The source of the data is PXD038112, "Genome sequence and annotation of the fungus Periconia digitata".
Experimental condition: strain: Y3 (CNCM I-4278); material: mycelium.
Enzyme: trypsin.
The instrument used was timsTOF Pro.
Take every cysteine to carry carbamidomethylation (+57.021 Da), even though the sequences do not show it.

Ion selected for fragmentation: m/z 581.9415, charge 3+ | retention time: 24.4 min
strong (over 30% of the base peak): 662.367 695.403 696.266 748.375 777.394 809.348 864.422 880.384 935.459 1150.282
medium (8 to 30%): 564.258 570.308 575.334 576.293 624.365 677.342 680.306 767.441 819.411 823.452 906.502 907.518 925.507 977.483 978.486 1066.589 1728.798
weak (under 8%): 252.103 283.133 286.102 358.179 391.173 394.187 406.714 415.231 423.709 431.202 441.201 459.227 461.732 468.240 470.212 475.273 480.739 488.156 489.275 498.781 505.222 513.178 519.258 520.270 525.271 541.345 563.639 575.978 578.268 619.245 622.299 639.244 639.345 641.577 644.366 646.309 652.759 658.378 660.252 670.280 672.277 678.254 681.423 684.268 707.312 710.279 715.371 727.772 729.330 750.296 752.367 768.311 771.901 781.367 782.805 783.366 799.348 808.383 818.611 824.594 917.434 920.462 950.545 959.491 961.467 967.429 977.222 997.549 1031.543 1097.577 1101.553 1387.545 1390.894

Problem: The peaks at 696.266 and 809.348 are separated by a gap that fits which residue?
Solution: Peak-to-peak difference 113.082; matches leucine or isoleucine (L/I), residue mass 113.084.

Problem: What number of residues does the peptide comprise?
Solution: Residues: 16.

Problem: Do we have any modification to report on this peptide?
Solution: No, there is none to report.

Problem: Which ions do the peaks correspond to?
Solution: y8-H2O²⁺ 423.709; y9-H2O²⁺ 459.227; y9²⁺ 468.240; y5 575.334; b5 639.244; y6 662.367; b6-H2O 678.254; b13-H2O²⁺ 684.268; b6 696.266; y7 777.394; b15²⁺ 799.348; b7 809.348; y8 864.422; b8 880.384; y9 935.459; b9 967.429

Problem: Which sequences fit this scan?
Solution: GHWEEGLASDSESIVK, probability 0.99
Probable co-eluting peptide: KGDLPLAAGTAALDQSSK (3+), giving y5 564.258; b6 624.365; y6 677.342; b7 695.403; y7 748.375; y8 819.411; y9 920.462; y10 977.483